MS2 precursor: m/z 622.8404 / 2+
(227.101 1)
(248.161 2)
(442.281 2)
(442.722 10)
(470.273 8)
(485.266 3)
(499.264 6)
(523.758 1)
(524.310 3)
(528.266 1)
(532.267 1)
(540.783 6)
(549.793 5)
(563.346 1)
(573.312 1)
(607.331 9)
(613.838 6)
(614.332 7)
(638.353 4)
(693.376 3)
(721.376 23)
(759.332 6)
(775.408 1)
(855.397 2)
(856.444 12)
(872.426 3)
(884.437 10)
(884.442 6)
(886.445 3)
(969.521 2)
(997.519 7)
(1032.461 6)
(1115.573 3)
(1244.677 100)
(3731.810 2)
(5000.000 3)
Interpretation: REAIHNYLTK
Certainty: very high, 99%
PTMs: none
Formula: C55H89N17O16
Calculated monoisotopic mass: 1243.6673 Da
Bond coverage: 6 of 9
Precursor neutral mass: 1243.666 Da
Annotated peaks: y2 at 248.161, a4 at 442.281, b7(2+) at 442.722, b4 at 470.273, b8(2+) at 499.264, y4 at 524.310, b9-18(2+) at 540.783, b9(2+) at 549.793, b5 at 607.331, parent-18(2+) at 613.838, parent-17(2+) at 614.332, y5 at 638.353, a6 at 693.376, b6 at 721.376, y6 at 775.408, a7 at 856.444, b7 at 884.437, b8 at 997.519, parent at 1244.677

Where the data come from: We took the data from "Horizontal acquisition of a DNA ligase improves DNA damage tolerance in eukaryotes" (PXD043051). Biological source: Adineta vaga. Sample details: material: whole animal soluble protein extract. Proteins were proteolysed with trypsin. The mass spectrometer used for acquisition was timsTOF Pro.